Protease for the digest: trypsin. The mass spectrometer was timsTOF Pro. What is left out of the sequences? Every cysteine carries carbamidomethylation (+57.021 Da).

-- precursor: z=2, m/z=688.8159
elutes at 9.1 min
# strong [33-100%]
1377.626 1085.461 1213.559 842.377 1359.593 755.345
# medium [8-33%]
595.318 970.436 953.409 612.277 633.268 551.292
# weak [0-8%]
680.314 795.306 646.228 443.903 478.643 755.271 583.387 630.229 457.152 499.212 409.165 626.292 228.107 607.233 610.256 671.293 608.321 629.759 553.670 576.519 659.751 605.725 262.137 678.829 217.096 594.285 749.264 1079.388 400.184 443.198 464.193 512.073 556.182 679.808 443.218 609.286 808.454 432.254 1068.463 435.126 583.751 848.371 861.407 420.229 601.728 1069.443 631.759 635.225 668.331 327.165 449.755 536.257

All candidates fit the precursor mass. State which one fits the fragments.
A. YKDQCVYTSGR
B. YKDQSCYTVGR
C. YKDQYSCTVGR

B = YKDQSCYTVGR.

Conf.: 99%
Ion assignments: 432.254: y4, 595.318: y5, 679.808: prec-H2O++, 755.345: y6, 842.377: y7, 953.409: y8-NH3, 970.436: y8, 1085.461: y9, 1213.559: y10